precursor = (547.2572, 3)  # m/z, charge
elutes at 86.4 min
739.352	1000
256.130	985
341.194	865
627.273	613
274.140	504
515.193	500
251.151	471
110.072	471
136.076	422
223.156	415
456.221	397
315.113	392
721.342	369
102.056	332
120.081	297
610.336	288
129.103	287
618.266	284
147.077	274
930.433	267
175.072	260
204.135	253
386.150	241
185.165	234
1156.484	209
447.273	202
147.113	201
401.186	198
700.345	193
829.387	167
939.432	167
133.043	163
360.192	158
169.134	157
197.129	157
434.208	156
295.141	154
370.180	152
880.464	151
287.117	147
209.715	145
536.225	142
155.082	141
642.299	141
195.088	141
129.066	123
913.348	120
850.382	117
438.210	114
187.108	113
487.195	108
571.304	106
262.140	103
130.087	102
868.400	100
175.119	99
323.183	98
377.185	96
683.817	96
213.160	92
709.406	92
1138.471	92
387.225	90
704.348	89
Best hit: SSVLPGC[+57.0215]AEPWN[+0.9840]HGK, probability 0.99
Formula: C71H106N20O23S
Theoretical neutral mass: 1638.7460 Da
Explained intensity: 66%
Bond coverage: 12 of 14
Residues the ladder does not order: G6-C7
Peak identities:
  102.056 Imm-E
  110.072 Imm-H
  129.103 y1-H2O+
  130.087 y1-NH3+
  133.043 Imm-C(cam)
  147.077 a2+
  147.113 y1+
  155.082 internal PG
  175.072 b2+
  185.165 internal VL-CO
  187.108 y2-NH3+
  195.088 internal HG
  204.135 y2+
  213.160 internal VL
  256.130 b3-H2O+
  274.140 b3+
  315.113 internal PGC[+57.0215]
  323.183 y3-H2O+
  341.194 y3+
  370.180 y6++
  386.150 internal PGC[+57.0215]A
  387.225 b4+
  438.210 y4-H2O+
  456.221 y4+
  515.193 internal PGC[+57.0215]AE
  536.225 internal PWN[+0.9840]H
  618.266 y11-H2O++
  627.273 y11++
  642.299 y5+
  683.817 y12++
  739.352 y6+
  850.382 y7-H2O+
  868.400 y7+
  939.432 y8+
  1138.471 y10-H2O+
  1156.484 y10+

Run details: Sampled organism(s): Homo sapiens. Recorded for this sample: material: stimulated saliva; extract: LysC and trypsin digest; method: nano-LC C18 reversed phase, Q Exactive HF, top12 DDA HCD. Fragmentation technique: HCD.